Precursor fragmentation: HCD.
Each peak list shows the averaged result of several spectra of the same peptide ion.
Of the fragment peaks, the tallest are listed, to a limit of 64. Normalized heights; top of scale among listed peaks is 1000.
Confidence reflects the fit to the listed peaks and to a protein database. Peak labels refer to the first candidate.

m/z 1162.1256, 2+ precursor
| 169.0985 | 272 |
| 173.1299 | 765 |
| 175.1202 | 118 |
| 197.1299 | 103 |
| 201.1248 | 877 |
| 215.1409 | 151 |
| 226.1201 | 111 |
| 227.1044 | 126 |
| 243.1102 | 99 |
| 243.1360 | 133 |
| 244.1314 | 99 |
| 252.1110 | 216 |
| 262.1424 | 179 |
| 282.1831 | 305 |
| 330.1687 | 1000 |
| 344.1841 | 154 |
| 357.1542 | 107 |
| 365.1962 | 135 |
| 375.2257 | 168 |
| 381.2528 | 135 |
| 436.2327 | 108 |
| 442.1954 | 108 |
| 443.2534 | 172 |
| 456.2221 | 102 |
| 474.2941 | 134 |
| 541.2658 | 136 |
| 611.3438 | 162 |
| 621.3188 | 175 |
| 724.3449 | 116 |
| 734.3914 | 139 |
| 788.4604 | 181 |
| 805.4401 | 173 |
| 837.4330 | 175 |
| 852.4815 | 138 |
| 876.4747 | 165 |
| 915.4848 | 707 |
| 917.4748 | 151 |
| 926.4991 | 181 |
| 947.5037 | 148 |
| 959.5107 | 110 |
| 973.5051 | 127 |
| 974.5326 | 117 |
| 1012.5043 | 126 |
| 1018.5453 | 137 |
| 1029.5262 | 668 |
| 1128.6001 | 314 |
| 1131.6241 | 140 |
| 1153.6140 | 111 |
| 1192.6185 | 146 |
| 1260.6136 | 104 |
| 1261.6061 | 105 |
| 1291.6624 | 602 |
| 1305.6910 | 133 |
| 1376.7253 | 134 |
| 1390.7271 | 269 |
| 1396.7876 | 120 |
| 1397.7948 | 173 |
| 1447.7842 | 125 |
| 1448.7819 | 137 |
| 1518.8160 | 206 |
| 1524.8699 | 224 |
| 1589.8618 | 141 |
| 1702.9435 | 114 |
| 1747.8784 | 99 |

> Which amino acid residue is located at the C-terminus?
Lysine, symbol K.

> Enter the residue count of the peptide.
It has 24 residues.

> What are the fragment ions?
m/z 788.4604: y8
m/z 974.5326: y10 +SV
m/z 1192.6185: y12 +SM
m/z 1305.6910: y13 +L
m/z 1376.7253: y14 +A
m/z 1447.7842: y15 +A
m/z 1518.8160: y16 +A
m/z 1589.8618: y17 +A
m/z 1702.9435: y18 +L
m/z 252.1110: b2 +HN
m/z 365.1962: b3 +I
m/z 436.2327: b4 +A
m/z 621.3188: b6 +NA
m/z 734.3914: b7 +L
m/z 805.4401: b8 +A
m/z 876.4747: b9 +A
m/z 947.5037: b10 +A
m/z 1018.5453: b11 +A
m/z 1131.6241: b12 +L
m/z 1747.8784: b19-NH3
m/z 1153.6140: precursor-NH3++
m/z 226.1201: int SVG-H2O
m/z 244.1314: int SVG
m/z 330.1687: int TLD
m/z 1448.7819: y15 isotope

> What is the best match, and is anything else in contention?
HNIANALAAAALSMSVGATLDAIK (99%)

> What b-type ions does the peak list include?
b2, b3, b4, b6, b7, b8, b9, b10, b11 and b12.

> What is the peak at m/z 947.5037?
m/z: 947.5037 | Ion: b10 | Description: the first 10 residues (HNIANALAAA), charge 1+